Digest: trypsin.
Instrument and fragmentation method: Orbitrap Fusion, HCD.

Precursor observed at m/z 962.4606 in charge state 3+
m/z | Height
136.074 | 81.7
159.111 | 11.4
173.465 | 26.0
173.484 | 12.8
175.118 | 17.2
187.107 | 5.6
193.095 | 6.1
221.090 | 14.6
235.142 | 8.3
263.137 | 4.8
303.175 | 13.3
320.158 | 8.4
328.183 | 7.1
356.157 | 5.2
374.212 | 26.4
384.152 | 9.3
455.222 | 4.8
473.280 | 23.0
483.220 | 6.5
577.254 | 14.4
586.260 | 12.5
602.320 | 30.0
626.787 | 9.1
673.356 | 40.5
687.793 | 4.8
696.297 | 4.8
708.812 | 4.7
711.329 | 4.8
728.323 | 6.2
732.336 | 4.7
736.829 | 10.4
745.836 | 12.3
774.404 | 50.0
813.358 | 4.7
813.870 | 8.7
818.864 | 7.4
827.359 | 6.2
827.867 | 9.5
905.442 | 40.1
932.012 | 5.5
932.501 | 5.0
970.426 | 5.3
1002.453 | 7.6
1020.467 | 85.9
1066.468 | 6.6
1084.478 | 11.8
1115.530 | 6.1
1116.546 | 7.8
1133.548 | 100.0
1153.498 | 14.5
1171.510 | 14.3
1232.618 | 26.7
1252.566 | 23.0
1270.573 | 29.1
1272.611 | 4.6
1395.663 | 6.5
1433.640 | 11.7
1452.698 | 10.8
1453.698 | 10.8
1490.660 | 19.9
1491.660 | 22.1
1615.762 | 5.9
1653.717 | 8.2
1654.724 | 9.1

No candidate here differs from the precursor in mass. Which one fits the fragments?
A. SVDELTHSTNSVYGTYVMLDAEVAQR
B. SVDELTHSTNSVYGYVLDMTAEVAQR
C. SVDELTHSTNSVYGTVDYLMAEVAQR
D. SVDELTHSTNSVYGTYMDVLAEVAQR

SVDELTHSTNSVYGYVLDMTAEVAQR, choice B.

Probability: 99%
Matched peaks:
immonium Y: 136.074
a2: 159.111
y1: 175.118
b2: 187.107
int YG-CO: 193.095
int YG: 221.090
int VY-CO: 235.142
int VY: 263.137
y2: 303.175
int VYG: 320.158
int VLD: 328.183
y3: 374.212
int YGY: 384.152
y4: 473.280
int VYGY: 483.220
b11-H2O++: 577.254
b11++: 586.260
y5: 602.320
b12-H2O++: 626.787
y6: 673.356
b13-NH3++: 708.812
b14-H2O++: 736.829
b14++: 745.836
y7: 774.404
b15++: 827.359
b15++ isotope: 827.867
y8: 905.442
y9-H2O: 1002.453
y9: 1020.467
b10-H2O: 1066.468
b10: 1084.478
y10-H2O: 1115.530
y10: 1133.548
b11-H2O: 1153.498
b11: 1171.510
y11: 1232.618
b12-H2O: 1252.566
b12: 1270.573
b13: 1433.640
y13: 1452.698
y13 isotope: 1453.698
b14: 1490.660
b14 isotope: 1491.660
y14: 1615.762
b15: 1653.717
b15 isotope: 1654.724